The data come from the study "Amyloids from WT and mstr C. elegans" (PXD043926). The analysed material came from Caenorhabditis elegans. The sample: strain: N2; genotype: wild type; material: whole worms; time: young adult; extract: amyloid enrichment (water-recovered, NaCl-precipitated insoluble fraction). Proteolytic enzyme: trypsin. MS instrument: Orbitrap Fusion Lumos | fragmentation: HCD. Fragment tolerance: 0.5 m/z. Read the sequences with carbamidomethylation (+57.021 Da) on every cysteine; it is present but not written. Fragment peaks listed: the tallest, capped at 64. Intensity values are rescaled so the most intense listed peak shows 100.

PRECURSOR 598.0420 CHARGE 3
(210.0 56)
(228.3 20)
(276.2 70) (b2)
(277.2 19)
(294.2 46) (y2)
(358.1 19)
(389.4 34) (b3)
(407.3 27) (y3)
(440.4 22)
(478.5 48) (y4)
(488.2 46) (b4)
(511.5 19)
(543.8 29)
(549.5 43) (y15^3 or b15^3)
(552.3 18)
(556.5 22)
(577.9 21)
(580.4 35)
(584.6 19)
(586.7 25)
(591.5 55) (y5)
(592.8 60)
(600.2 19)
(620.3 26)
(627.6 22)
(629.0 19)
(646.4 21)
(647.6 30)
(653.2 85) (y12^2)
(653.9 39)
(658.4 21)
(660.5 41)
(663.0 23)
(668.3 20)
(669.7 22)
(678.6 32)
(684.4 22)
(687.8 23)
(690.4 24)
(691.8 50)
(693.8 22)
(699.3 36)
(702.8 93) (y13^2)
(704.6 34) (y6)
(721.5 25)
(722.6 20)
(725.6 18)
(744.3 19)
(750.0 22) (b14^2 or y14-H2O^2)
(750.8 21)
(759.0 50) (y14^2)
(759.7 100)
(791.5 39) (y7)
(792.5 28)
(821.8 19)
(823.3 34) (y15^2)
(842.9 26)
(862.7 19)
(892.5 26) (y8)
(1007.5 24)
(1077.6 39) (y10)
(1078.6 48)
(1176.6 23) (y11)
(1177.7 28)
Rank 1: FKIVKVANTSLIALFK
Confidence: 99%
Modifications: none; Formula: C87H146N20O20; Calculated mass: 1791.1022 Da; Bond coverage: 13 of 15; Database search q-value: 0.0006